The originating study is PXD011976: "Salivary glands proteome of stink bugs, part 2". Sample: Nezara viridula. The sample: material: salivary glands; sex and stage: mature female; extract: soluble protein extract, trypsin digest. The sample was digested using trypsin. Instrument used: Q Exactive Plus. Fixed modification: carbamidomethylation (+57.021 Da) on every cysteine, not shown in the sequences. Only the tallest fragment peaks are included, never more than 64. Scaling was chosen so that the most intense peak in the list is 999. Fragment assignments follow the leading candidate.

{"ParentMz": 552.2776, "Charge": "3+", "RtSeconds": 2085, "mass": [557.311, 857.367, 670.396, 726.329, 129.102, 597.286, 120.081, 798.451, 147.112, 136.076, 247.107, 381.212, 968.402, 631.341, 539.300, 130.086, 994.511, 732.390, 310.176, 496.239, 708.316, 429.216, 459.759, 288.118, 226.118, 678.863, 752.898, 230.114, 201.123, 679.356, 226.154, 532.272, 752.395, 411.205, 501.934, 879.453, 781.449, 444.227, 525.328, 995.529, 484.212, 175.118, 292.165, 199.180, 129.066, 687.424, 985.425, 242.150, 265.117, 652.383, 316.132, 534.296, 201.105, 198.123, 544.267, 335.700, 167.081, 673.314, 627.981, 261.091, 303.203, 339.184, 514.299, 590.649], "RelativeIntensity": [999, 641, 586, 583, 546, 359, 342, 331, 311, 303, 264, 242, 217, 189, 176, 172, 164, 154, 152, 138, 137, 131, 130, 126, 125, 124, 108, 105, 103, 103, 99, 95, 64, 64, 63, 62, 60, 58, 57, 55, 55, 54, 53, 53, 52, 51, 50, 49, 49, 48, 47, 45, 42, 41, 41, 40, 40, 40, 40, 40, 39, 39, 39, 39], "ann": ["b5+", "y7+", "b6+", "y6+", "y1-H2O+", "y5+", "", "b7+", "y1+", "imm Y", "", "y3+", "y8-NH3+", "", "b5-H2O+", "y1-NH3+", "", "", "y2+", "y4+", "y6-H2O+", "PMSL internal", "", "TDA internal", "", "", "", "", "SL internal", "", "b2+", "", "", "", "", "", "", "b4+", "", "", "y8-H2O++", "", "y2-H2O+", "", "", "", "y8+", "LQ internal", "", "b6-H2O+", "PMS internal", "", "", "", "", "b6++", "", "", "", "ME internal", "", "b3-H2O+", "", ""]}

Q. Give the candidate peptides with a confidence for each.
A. {"KPMSLLQMETDAYK": "99%"}

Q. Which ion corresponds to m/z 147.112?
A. The signal at m/z 147.112 corresponds to y1+, namely the last residue (K), charge 1+.

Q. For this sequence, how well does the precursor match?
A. Since the calculated m/z is 552.2775, the error works out to +0.2 ppm.

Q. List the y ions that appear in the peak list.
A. y1, y2, y3, y4, y5, y6, y7 and y8.